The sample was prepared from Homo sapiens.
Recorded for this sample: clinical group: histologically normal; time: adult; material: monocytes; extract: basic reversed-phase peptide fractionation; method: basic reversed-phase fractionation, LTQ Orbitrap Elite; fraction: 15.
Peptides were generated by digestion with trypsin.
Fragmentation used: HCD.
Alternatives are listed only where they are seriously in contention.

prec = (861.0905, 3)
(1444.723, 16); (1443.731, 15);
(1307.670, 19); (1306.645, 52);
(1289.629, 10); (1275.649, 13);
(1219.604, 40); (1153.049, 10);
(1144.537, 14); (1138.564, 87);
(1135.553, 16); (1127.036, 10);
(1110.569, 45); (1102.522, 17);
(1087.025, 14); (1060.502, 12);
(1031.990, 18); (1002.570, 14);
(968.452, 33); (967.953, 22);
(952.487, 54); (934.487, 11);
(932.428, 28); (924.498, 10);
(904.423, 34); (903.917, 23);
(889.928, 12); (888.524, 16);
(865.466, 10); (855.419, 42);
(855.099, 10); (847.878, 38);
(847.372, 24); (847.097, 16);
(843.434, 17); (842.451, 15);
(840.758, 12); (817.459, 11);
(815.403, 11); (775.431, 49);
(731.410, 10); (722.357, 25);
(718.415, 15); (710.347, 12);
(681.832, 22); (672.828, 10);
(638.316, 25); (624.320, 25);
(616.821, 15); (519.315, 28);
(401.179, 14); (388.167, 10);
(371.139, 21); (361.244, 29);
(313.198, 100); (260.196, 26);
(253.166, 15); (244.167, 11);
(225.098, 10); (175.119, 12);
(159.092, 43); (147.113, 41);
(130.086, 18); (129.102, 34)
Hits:
1. [+43.0058]-IRPPPSSSSWHSGC[+57.0215]NLGAQGTTLK (confident, 99%)
Modifications: carbamylation on the N-terminus and carbamidomethylation on C14; Formula: C109H173N35O36S; Theoretical neutral mass: 2580.2503 Da; Cleavages seen: 17 of 23; Organism: Homo sapiens; Measured neutral mass: 2580.250 Da
Fragment matches: a1 129.102, y1-NH3 130.086, y1 147.113, imm(W) 159.092, int HS 225.098, y2 260.196, b2 313.198, y3 361.244, int C[+57.0215]NL 388.167, y5 519.315, b11(2+) 638.316, b12-H2O(2+) 672.828, b12(2+) 681.832, b13(2+) 710.347, y7 718.415, y14(2+) 722.357, y8 775.431, y15(2+) 815.403, b15(2+) 847.372, b15(2+) iso1 847.878, p-H2O(3+) 855.099, p-NH3(3+) 855.419, b8 865.466, y9 888.524, b16(2+) 903.917, b16(2+) iso1 904.423, a9 924.498, b17(2+) 932.428, b9-H2O 934.487, b9 952.487, b18(2+) 967.953, b18(2+) iso1 968.452, y10 1002.570, b19(2+) 1031.990, b20(2+) 1060.502, b21-NH3(2+) 1102.522, a10 1110.569, b10 1138.564, y12 1219.604, y13-NH3 1289.629, y13 1306.645